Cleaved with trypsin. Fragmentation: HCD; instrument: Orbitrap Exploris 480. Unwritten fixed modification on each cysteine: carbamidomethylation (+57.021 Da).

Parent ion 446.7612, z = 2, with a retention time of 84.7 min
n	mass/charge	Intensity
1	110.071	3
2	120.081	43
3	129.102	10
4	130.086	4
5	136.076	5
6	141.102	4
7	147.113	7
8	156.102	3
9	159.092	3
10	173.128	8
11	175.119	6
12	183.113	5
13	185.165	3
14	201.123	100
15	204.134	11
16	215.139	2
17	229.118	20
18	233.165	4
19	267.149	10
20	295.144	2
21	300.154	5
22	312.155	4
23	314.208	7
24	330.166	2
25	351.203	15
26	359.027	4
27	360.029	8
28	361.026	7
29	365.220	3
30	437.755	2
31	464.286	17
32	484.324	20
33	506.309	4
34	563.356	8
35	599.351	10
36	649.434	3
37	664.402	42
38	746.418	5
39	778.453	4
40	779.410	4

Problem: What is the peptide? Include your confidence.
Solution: {"DITVLFGK": "99%"}

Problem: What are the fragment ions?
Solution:
147.113  y1
204.134  y2
351.203  y3
464.286  y4
563.356  y5
664.402  y6
229.118  b2
330.166  b3
129.102  y1-H2O
130.086  y1-NH3
312.155  b3-H2O
201.123  a2
437.755  precursor-H2O 2+
215.139  int(IT)
314.208  int(ITV)
120.081  immonium F

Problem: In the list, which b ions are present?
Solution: b2 and b3.

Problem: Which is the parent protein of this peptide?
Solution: Kelch repeat protein (DWX27_11130, A0A412P959, Bacteroides intestinalis), residues 153 to 160.